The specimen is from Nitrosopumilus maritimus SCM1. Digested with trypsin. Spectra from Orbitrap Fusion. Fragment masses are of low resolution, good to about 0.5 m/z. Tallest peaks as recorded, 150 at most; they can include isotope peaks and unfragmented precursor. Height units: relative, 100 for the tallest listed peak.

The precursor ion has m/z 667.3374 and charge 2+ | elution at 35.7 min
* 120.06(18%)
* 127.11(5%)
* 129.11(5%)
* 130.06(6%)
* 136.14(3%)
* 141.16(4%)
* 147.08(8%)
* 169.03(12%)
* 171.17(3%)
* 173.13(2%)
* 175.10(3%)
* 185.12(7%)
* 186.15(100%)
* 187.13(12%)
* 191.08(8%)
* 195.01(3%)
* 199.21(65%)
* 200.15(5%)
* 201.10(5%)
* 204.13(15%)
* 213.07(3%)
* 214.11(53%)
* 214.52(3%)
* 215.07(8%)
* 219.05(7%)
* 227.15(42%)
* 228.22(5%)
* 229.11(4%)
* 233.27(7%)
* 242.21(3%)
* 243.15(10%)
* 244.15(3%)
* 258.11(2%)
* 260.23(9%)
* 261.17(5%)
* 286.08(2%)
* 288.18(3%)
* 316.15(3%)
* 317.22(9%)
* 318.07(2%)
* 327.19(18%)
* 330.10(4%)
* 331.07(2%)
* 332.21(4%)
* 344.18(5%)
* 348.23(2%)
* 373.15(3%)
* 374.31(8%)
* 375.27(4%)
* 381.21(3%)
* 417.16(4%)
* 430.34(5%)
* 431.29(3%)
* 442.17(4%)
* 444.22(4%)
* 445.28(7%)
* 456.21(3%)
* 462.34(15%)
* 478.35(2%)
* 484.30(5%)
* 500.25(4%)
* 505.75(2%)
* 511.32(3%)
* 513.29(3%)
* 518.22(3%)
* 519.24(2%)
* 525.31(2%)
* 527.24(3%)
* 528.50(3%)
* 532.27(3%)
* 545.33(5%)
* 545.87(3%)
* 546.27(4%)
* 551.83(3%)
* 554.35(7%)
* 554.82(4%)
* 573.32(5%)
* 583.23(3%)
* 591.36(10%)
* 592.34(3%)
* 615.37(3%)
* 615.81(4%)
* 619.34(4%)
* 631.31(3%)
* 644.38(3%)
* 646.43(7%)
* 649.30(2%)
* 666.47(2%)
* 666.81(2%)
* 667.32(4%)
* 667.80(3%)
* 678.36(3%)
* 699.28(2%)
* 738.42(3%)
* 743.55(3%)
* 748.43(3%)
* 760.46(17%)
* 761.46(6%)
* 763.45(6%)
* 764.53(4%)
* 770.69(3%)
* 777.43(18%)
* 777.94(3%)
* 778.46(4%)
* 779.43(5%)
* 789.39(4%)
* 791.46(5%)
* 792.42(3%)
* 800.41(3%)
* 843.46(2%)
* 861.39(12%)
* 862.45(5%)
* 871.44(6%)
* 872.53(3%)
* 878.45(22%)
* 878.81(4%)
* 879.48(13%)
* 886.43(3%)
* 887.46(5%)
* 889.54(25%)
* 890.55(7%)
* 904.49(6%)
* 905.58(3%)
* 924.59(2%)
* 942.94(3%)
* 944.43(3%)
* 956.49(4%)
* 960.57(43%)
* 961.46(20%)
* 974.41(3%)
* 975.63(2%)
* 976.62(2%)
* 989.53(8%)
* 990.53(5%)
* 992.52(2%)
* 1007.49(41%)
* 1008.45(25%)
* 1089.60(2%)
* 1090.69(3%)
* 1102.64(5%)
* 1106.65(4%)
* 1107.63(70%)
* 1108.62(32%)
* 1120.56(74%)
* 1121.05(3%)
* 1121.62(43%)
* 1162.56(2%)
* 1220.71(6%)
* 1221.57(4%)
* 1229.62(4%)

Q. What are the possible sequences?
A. NVIETWESDIK
Estimated confidence: very high, 99%

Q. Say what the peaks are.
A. 147.08 = y1, 260.23 = y2, 375.27 = y3, 462.34 = y4, 591.36 = y5, 777.43 = y6, 878.45 = y7, 1007.49 = y8, 1120.56 = y9, 214.11 = b2, 327.19 = b3, 456.21 = b4, 129.11 = y1-H2O, 130.06 = y1-NH3, 242.21 = y2-H2O, 243.15 = y2-NH3, 444.22 = y4-H2O, 445.28 = y4-NH3, 573.32 = y5-H2O, 760.46 = y6-NH3, 861.39 = y7-NH3, 989.53 = y8-H2O, 186.15 = a2, 592.34 = y5+i, 761.46 = y6-NH3+i, 862.45 = y7-NH3+i, 1008.45 = y8+i

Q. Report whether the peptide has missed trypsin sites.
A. None were missed.

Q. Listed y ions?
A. y1, y2, y3, y4, y5, y6, y7, y8 and y9.

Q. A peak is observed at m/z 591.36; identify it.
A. Ion y5 is the peak at m/z 591.36: the last 5 residues (ESDIK), charge 1+.